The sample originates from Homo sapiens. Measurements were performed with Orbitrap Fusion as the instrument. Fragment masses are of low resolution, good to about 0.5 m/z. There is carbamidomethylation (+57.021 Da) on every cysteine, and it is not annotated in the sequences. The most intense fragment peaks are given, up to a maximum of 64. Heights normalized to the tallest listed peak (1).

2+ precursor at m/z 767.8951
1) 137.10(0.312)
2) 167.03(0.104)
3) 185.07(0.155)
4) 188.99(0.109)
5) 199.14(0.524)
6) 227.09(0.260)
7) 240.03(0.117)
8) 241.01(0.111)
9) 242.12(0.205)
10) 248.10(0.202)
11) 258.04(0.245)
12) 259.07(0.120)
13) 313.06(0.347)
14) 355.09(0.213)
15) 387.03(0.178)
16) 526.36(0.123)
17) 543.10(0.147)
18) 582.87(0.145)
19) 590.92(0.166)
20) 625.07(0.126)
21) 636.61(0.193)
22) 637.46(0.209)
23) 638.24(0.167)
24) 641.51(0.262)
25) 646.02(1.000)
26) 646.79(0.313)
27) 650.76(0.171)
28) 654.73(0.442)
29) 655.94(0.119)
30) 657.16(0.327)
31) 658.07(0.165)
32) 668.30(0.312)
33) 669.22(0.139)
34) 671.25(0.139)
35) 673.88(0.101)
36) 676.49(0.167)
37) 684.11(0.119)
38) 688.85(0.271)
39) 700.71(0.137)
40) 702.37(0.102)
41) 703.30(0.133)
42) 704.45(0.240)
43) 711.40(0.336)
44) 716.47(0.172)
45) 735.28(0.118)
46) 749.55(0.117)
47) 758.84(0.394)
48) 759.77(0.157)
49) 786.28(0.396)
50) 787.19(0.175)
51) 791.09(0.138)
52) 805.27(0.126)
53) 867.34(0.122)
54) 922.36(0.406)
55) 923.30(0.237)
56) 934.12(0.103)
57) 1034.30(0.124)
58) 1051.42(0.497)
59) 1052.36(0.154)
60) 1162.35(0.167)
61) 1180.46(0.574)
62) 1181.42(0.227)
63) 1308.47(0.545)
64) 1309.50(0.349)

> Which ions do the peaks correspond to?
167.03 y1-H2O+, 185.07 y1+, 199.14 a2+, 227.09 b2+, 313.06 y2+, 355.09 b3+, 526.36 y8++, 543.10 y4+, 590.92 y9++, 654.73 y10++, 657.16 y5+, 658.07 y5+ isotope, 711.40 y11++, 758.84 parent-H2O++, 786.28 y6+, 787.19 y6+ isotope, 922.36 y7+, 923.30 y7+ isotope, 1051.42 y8+, 1052.36 y8+ isotope, 1180.46 y9+, 1181.42 y9+ isotope, 1308.47 y10+, 1309.50 y10+ isotope

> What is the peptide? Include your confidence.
{"LIQEEK(+8.01)ENTEQR(+10.01)": 0.99}

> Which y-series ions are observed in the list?
y1, y2, y4, y5, y6, y7, y8, y9, y10 and y11.